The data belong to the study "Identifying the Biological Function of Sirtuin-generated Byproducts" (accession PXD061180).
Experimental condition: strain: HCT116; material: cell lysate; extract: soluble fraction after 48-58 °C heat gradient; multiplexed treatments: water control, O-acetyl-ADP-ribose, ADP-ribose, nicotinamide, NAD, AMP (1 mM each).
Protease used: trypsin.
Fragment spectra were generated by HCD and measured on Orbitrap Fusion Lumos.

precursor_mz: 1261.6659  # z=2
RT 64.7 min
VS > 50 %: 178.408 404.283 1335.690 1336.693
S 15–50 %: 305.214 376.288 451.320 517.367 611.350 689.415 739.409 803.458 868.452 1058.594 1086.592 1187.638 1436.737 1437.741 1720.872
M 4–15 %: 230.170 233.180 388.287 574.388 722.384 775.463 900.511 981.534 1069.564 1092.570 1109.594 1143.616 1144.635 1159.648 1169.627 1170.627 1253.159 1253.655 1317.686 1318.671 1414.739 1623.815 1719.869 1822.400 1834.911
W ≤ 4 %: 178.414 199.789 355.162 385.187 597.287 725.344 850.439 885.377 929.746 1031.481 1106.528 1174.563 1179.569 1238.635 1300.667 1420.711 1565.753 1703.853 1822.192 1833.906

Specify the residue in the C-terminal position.
It is lysine (K).

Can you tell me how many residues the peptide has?
The peptide has 16 residues.

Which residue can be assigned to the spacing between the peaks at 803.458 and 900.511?
The interval measures 97.053 and matches proline (P), residue mass 97.053.

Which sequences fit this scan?
(tmtpro)-VIGDNPWTPEQLEQC(cam)K(tmtpro)
Certainty: 0.99

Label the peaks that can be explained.
mz,ion
305.214,whole tag
355.162,internal PEQ
376.288,a1
385.187,internal PWT
404.283,b1
451.320,y1
517.367,b2
574.388,b3
597.287,internal PEQLE
611.350,y2
689.415,b4
722.384,y3-17
725.344,internal PEQLEQ
739.409,y3
775.463,a5
803.458,b5
850.439,y4-18
868.452,y4
900.511,b6
981.534,y5
1058.594,a7
1069.564,b7-17
1086.592,b7
1092.570,y6-17
1109.594,y6
1159.648,a8
1169.627,b8-18
1170.627,b8-18 13C
1187.638,b8
1238.635,y7
1253.159,precursor-17^2
1253.655,precursor-17^2 13C
1317.686,y8-18
1318.671,y8-17
1335.690,y8
1336.693,y8 13C
1436.737,y9
1437.741,y9 13C
1719.869,y11
1720.872,y11 13C
1833.906,y12
1834.911,y12 13C

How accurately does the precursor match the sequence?
That is an error of +1.6 ppm, since the calculated m/z is 1261.6639.

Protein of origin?
Proteasome adapter and scaffold protein ECM29 (ECPAS, Q5VYK3), residues 229 to 244.

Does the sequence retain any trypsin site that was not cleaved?
None present.

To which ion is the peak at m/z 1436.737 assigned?
Assignment for m/z 1436.737: y9, i.e. the last 9 residues (TPEQLEQCK), charge 1+.